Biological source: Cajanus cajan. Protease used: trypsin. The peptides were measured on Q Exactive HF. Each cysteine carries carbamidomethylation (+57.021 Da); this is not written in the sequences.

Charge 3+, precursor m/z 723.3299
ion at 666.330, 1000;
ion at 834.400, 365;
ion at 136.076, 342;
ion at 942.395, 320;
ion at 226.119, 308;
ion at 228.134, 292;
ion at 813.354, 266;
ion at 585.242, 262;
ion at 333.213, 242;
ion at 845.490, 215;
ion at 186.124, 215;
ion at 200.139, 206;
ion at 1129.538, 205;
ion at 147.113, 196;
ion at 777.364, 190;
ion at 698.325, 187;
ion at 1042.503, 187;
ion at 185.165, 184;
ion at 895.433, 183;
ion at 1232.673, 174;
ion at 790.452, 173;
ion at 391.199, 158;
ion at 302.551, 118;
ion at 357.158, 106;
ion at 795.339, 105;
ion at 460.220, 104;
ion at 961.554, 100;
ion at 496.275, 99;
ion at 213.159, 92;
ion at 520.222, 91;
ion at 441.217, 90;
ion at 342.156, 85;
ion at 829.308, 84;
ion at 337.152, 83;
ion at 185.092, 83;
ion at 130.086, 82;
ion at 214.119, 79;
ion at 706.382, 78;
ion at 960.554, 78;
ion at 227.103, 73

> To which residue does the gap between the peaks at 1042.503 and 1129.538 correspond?
Here the gap is 87.035, a match for serine (S) with its residue mass of 87.032.

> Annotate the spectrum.
mz,ion
147.113,y1 +K
441.217,y3 +MY
666.330,y5 +PQ
895.433,y7 +TQ
1042.503,y8 +F
1129.538,y9 +S
342.156,b3 +FGH
585.242,b5 +NE
698.325,b6 +I
813.354,b7 +D
942.395,b8 +E
520.222,b9^2 +P
130.086,y1-NH3
777.364,y6-NH3
795.339,b7-H2O
185.092,PS internal
226.119,QP internal
227.103,EP internal
357.158,PQM internal
136.076,Y immonium

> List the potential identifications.
FGHNEIDEPSFTQPQMYK
Reliability: 0.99

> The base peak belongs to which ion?
The signal at m/z 666.330 corresponds to y5, namely the last 5 residues (PQMYK), charge 1+.

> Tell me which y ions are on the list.
y1, y3, y5, y7, y8 and y9.

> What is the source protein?
2-oxoglutarate dehydrogenase, mitochondrial (KK1_008176, A0A151U7Z5), residues 415 to 432.

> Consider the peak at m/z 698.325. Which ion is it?
That's b6 at m/z 698.325, in other words the first 6 residues (FGHNEI), charge 1+.